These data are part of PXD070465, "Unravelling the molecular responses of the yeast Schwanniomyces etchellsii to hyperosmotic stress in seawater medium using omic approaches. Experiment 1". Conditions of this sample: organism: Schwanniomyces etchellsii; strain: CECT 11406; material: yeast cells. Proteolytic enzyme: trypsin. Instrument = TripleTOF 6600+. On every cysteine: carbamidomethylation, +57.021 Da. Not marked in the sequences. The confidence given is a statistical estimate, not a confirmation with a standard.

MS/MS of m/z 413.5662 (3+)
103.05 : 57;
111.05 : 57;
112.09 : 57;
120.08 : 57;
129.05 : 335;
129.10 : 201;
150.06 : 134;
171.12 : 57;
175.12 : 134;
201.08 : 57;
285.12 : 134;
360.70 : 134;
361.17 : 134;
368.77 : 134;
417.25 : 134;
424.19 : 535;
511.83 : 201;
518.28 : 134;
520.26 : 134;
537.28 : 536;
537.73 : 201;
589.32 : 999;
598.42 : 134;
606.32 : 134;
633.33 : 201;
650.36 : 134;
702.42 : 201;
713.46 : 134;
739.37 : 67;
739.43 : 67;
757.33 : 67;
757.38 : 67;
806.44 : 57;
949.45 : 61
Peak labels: 589.32 = y6; 537.28 = b5; 424.19 = b4; 129.10 = y1-H2O; 633.33 = b6-NH3; 702.42 = y7; 650.36 = b6
Assignment: SHAQILANSAVK - 0.90
Elemental formula: C53H91N17O17; Error: -0.9 ppm; Intensity explained: 48%